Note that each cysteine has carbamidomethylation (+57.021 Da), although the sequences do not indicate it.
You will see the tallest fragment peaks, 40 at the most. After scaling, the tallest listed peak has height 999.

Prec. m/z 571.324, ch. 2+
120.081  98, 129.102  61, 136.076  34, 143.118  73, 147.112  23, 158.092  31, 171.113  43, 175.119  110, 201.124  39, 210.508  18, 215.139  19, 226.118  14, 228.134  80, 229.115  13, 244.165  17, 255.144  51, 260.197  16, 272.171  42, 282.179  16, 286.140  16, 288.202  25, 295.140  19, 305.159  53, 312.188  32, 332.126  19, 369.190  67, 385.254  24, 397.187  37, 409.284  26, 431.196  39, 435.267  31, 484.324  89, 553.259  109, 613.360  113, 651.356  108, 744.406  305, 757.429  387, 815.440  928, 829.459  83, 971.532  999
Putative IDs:
1. AVGVAMEVIPR 0.99
Formula: C50H88N14O14S
Calculated mass: 1140.6325 Da
Share of listed intensity explained: 68%
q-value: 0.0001
Protein: T-complex protein 1 subunit gamma (CHLRE_10g443250v5, A8II42)
Species: Chlamydomonas reinhardtii
Precursor neutral mass: 1140.633 Da
Stretches of unproven order: A1-V2
Peak identities:
* 143.118 = a2+
* 158.092 = y1-NH3+
* 171.113 = b2+
* 175.119 = y1+
* 228.134 = b3+
* 255.144 = y2-NH3+
* 272.171 = y2+
* 332.126 = AME internal
* 385.254 = y3+
* 431.196 = VAME internal
* 484.324 = y4+
* 613.360 = y5+
* 744.406 = y6+
* 815.440 = y7+
* 971.532 = y9+

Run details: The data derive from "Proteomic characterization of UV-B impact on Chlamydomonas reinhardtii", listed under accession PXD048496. Taxon: Chlamydomonas reinhardtii. Sample details: material: cells, membrane-enriched pellet; treatment: control (UV-B blocked); time: 16 h; medium: High Salt Medium. The protease here was trypsin. Data were collected on Q Exactive HF.